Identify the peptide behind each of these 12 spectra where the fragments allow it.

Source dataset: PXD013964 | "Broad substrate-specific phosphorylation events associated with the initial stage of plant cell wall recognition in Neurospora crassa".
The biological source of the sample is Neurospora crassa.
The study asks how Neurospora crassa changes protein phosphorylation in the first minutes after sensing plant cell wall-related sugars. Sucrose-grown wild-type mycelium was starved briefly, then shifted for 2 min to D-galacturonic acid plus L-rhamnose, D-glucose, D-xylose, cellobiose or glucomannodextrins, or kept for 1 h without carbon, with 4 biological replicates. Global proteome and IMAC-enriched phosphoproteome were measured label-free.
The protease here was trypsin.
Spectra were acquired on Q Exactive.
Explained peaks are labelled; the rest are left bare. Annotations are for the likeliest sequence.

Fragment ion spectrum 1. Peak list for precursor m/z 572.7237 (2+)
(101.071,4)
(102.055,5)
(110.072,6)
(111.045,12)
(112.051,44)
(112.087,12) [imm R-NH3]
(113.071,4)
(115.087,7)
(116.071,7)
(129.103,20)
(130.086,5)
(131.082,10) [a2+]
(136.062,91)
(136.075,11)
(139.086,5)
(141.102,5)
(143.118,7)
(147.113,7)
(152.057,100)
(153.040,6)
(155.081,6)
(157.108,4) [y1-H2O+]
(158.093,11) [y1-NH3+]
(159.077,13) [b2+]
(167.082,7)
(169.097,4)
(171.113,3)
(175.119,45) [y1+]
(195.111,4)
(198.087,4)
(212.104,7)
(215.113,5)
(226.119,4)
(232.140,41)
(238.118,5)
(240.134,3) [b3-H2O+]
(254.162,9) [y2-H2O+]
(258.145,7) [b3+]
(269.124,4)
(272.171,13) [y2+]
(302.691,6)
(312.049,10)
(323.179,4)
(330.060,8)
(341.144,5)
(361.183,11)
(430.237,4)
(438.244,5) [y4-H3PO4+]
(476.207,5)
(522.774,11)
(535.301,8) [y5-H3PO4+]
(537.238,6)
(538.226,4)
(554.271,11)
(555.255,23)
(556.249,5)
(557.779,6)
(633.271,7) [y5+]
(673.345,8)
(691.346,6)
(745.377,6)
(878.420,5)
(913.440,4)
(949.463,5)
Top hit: SAVS(ph)SPPS(ph)PR (uncertain); alternatively SAVSS(ph)PPS(ph)PR (uncertain)
Species: Neurospora crassa; Precursor neutral mass: 1143.433 Da

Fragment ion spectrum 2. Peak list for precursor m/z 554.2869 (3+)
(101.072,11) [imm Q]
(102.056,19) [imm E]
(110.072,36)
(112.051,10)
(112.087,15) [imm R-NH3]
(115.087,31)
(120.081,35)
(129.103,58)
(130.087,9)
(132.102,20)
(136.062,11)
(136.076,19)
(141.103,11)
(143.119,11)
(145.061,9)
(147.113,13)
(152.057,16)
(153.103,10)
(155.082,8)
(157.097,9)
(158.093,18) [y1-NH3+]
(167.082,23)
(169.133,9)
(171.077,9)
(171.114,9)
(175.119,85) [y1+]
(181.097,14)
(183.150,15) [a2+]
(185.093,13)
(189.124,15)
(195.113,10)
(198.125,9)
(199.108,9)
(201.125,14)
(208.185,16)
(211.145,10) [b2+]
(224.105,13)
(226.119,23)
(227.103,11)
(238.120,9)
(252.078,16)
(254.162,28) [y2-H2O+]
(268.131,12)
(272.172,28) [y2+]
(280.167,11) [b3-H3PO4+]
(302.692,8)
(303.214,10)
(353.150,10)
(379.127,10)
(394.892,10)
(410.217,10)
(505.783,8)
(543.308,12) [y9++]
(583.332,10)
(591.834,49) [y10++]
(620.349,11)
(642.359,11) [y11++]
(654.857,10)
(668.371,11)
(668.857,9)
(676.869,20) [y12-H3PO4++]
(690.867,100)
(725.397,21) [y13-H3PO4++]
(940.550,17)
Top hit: IPS(ph)TPSLSEIQRPR (probable); alternatively IPST(ph)PSLSEIQRPR (outside chance)
PTMs: phosphorylation on S3; Bond coverage: 6 of 13; Species: Neurospora crassa; Precursor neutral mass: 1659.839 Da

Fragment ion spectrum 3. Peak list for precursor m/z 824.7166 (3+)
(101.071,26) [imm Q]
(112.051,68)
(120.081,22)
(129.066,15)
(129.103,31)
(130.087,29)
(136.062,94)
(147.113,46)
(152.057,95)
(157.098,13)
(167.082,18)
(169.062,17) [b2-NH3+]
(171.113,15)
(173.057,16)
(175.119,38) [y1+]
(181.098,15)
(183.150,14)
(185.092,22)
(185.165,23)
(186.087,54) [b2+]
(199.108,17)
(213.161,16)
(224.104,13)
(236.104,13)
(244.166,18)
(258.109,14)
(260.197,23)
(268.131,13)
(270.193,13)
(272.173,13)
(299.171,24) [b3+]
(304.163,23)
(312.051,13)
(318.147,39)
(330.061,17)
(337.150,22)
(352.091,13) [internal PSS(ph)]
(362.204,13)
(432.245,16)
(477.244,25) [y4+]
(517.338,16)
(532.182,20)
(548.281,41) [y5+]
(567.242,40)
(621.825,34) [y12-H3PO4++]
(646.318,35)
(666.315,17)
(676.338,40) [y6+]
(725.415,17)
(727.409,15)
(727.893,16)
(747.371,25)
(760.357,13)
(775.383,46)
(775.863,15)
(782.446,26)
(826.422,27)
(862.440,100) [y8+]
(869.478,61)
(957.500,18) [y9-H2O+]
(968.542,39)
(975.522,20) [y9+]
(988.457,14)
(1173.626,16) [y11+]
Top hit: GQLM(ox)ASAATTPSS(ph)PTISVQASTNR (favoured); alternatively GQLM(ox)ASAATT(ph)PSSPTISVQASTNR (outside chance); alternatively GQLM(ox)ASAATTPS(ph)SPTISVQASTNR (outside chance)
Precursor neutral mass: 2471.128 Da

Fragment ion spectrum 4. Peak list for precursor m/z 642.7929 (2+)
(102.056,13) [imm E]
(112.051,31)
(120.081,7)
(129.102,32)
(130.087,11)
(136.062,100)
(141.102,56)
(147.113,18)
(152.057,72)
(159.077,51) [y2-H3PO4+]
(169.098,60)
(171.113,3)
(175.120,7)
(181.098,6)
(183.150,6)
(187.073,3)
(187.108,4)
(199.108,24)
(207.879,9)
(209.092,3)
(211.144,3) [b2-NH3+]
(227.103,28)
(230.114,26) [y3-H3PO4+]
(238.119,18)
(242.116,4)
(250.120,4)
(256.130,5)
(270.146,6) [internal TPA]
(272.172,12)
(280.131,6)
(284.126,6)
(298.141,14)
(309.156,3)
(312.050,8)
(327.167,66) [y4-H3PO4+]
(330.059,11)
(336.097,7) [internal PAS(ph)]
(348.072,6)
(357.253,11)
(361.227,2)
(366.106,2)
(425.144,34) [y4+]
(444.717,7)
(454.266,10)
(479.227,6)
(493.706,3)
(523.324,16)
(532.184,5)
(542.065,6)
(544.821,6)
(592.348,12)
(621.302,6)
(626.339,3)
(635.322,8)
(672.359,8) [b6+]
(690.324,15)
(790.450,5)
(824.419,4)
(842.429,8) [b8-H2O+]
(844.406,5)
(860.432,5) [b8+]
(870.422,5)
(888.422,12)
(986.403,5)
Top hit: KVEESVSTPAS(ph)A (probable)
PTMs: phosphorylation on S11; Bond coverage: 2 of 11; Species: Neurospora crassa; Precursor neutral mass: 1283.571 Da

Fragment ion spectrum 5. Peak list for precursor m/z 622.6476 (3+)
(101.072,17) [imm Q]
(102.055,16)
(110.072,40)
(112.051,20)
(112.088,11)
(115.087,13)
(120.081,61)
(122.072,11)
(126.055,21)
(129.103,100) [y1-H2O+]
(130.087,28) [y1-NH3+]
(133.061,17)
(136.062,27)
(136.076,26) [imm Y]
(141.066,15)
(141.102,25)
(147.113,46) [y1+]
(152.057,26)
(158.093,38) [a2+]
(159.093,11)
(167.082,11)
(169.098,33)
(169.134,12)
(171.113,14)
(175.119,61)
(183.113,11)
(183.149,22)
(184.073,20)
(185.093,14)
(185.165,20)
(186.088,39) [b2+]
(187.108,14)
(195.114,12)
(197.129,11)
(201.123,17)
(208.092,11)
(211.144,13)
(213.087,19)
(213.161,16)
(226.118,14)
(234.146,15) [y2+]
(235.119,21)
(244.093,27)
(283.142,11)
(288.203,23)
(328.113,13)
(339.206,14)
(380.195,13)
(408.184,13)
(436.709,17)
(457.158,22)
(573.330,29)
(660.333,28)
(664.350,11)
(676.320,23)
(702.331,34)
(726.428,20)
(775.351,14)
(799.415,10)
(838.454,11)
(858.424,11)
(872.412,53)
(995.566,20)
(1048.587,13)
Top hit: NAANYVGDKVQGATATASK (uncertain)
Precursor neutral mass: 1864.921 Da

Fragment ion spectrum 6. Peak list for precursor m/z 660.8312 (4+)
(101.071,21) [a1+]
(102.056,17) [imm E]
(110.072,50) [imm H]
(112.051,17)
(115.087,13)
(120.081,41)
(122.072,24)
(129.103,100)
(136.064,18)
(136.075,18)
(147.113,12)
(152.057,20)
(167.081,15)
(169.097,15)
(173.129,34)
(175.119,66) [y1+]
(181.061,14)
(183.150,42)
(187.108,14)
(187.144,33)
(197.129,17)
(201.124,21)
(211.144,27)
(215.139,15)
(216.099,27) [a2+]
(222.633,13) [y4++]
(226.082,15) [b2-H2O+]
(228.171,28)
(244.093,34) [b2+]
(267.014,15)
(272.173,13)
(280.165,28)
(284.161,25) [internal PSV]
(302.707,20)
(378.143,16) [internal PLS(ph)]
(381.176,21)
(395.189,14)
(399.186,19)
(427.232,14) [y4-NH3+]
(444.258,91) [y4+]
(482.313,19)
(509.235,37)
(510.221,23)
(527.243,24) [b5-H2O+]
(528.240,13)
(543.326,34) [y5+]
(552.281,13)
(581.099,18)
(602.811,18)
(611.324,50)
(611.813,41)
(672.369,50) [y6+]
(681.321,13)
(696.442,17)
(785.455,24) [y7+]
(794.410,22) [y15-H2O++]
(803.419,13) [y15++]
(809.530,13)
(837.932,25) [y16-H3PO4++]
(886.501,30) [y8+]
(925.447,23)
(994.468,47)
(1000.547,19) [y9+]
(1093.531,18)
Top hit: QDSLTIPLS(ph)PSVANHNTIEVPATR (favoured); alternatively QDSLTIPLSPS(ph)VANHNTIEVPATR (outside chance)
Species: Neurospora crassa; Precursor neutral mass: 2639.296 Da

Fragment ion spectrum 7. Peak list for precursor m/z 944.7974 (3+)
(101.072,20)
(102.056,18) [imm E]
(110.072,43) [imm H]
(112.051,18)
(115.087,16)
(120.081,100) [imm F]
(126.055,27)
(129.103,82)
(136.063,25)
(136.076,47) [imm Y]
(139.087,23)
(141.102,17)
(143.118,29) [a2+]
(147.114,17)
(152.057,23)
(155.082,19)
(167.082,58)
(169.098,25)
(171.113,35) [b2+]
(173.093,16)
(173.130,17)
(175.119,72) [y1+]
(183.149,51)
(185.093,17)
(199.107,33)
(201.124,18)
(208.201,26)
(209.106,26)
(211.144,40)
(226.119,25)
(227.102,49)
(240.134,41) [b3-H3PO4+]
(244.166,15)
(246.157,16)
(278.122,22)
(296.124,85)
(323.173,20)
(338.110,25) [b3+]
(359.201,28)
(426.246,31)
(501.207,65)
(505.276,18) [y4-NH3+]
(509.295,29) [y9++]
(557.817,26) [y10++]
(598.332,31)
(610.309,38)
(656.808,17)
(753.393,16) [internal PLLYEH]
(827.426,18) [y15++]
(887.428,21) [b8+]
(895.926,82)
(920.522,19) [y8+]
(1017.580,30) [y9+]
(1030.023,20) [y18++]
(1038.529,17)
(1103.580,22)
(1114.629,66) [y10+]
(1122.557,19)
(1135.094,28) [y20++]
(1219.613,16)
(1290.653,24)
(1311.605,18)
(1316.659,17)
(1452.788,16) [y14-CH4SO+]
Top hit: AVS(ph)PEPLLYEHGPM(ox)TPPPTTVSFIR (probable)
PTMs: phosphorylation on S3 and oxidation on M14; Bond coverage: 10 of 24; Species: Neurospora crassa; Precursor neutral mass: 2831.370 Da

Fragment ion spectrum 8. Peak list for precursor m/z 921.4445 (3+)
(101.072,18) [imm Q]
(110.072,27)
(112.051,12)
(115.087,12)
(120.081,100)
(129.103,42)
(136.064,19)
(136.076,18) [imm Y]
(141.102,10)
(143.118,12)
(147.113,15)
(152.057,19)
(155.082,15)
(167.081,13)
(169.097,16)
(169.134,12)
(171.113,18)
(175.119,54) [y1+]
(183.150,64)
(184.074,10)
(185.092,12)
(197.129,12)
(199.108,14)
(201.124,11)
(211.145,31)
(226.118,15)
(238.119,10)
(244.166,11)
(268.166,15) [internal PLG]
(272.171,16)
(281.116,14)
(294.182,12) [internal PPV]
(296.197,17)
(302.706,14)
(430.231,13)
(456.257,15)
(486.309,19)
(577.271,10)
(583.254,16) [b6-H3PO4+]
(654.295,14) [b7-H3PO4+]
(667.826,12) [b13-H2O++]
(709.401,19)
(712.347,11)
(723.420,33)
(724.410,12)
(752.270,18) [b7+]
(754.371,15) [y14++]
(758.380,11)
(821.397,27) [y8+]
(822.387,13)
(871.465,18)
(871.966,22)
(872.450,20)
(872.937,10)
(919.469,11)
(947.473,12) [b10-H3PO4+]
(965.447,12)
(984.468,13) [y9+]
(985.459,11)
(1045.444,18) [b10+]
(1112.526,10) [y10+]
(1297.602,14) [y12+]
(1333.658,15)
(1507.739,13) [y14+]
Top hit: GRANS(ph)DAPPVPIPLGQQYSTMAAANR (probable)
PTMs: phosphorylation on S5; Bond coverage: 8 of 25; Species: Neurospora crassa; Precursor neutral mass: 2761.312 Da

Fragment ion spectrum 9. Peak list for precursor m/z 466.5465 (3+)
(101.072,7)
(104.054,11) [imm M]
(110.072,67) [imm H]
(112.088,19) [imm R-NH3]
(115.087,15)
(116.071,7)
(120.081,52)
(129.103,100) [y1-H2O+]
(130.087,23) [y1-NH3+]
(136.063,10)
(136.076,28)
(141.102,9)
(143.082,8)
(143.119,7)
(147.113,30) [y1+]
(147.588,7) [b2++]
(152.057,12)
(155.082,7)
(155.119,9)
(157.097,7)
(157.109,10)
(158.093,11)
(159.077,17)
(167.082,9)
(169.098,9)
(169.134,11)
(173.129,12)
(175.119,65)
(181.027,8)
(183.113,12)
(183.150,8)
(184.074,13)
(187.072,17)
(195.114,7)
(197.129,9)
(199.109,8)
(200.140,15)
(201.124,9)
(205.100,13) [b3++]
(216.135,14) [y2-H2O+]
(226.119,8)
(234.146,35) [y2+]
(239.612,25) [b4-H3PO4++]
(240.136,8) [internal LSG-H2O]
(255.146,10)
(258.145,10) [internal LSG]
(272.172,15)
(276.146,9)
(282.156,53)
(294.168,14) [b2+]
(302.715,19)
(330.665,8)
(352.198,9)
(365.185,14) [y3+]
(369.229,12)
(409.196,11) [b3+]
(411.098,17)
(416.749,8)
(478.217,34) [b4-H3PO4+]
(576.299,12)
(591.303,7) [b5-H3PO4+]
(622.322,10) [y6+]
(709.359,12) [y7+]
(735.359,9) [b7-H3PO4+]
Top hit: RHDS(ph)LSGVTMSK (secure)
PTMs: phosphorylation on S4; Bond coverage: 7 of 11; Species: Neurospora crassa; Precursor neutral mass: 1396.618 Da

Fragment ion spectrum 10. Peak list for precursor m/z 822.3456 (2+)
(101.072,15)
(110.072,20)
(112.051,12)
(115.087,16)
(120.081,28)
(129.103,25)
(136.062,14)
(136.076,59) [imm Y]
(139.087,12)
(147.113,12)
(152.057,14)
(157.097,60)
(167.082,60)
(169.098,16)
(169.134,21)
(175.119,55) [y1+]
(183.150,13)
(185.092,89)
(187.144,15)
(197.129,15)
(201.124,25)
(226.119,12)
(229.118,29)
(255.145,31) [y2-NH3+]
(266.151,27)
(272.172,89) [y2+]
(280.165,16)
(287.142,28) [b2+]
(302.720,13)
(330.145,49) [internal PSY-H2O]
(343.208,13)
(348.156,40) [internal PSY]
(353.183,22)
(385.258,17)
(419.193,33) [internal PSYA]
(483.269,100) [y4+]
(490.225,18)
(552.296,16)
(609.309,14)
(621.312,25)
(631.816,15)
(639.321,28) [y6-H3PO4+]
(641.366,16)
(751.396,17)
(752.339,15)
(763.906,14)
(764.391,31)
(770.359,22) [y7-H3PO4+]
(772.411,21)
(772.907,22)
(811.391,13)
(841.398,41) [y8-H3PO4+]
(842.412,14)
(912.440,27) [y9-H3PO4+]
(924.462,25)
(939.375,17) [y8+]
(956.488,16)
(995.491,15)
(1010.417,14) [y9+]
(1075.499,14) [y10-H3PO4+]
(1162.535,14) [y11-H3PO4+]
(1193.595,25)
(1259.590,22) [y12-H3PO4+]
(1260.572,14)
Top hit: (ac)-MLPSYAAMSS(ph)PNPR (favoured); alternatively (ac)-MLPSYAAMS(ph)SPNPR (outside chance)
Species: Neurospora crassa; Precursor neutral mass: 1642.677 Da

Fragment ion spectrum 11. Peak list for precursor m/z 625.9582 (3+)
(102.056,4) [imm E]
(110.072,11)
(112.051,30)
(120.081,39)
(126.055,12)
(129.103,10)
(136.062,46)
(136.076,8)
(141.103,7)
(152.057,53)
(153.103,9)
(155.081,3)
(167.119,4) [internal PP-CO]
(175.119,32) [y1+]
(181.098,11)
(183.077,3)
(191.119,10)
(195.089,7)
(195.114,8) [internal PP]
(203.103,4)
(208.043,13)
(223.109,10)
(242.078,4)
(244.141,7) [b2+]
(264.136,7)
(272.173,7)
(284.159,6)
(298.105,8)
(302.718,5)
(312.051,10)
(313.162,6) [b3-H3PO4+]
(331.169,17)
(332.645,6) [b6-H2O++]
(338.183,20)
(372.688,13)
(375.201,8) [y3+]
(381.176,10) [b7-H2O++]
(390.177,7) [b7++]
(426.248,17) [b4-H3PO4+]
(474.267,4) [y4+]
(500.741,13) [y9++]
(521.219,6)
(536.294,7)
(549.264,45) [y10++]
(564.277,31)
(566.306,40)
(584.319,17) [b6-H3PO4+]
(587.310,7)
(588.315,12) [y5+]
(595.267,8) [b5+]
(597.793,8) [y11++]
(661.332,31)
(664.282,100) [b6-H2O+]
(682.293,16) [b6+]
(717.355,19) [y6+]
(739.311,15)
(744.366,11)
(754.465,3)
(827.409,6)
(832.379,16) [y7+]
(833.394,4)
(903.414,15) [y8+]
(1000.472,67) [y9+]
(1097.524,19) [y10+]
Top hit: RSS(ph)LASPPPADENVAER (probable); alternatively RS(ph)SLASPPPADENVAER (outside chance)
PTMs: phosphorylation on S3; Bond coverage: 12 of 16; Species: Neurospora crassa; Precursor neutral mass: 1874.853 Da

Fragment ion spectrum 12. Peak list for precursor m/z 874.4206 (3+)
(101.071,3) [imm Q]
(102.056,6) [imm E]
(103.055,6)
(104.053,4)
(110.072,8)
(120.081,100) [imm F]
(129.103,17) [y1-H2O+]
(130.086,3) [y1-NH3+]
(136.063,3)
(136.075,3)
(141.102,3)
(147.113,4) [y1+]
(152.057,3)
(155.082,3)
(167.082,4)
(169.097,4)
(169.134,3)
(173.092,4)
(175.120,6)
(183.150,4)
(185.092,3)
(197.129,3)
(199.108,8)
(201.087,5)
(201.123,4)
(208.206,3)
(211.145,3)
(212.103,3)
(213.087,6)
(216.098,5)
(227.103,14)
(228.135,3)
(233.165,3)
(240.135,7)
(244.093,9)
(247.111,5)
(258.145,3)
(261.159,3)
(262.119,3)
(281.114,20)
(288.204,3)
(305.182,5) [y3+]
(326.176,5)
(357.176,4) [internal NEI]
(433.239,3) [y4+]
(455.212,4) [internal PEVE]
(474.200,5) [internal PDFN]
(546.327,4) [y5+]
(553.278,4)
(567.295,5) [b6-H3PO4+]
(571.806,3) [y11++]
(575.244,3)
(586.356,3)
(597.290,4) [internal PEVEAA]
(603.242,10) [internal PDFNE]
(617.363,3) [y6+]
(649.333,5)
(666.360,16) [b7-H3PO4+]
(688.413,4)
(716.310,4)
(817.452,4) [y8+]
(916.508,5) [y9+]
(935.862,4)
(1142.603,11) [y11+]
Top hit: IAS(ph)GQQVPDFNEIPEVEAALQTGK (probable)
PTMs: phosphorylation on S3; Bond coverage: 8 of 23; Species: Neurospora crassa; Precursor neutral mass: 2620.240 Da